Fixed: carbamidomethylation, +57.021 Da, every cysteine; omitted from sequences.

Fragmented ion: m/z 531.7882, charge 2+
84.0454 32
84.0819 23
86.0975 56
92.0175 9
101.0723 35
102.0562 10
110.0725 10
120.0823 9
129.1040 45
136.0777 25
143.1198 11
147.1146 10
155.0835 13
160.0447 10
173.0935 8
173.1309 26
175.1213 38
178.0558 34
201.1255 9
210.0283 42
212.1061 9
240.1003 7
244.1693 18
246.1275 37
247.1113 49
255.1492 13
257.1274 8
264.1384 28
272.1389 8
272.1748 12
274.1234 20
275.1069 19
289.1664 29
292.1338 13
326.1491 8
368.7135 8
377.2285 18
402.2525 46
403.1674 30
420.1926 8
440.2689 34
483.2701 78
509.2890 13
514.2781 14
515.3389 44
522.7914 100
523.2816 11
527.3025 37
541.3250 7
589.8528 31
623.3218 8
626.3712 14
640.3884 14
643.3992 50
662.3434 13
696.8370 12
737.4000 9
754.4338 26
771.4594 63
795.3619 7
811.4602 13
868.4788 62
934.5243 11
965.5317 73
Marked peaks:
* 175.1213 = y1
* 289.1664 = y2
* 402.2525 = y3
* 515.3389 = y4
* 643.3992 = y5
* 771.4594 = y6
* 934.5243 = y7
* 292.1338 = b2
* 420.1926 = b3
* 272.1389 = y2-NH3
* 626.3712 = y5-NH3
* 754.4338 = y6-NH3
* 274.1234 = b2-H2O
* 275.1069 = b2-NH3
* 403.1674 = b3-NH3
* 101.0723 = a1
* 264.1384 = a2
* 522.7914 = precursor-H2O^2
* 523.2816 = precursor-NH3^2
* 257.1274 = int. QQ
* 84.0454 = immonium Q-NH3
* 86.0975 = immonium L/I
* 136.0777 = immonium Y
Top candidate: QYQQIINR (99%)
PTMs: none
Calculated mass: 1061.5618 Da
Bonds covered: 7 of 7
Species: Mus musculus

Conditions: Sampled organism(s): Mus musculus. Recorded for this sample: material: keratinocytes; genotype: Cre-inducible TurboID-MAP3K1 transgenic. Digestion of the proteins employed trypsin. The spectra come from Orbitrap Eclipse, and fragmentation was by HCD.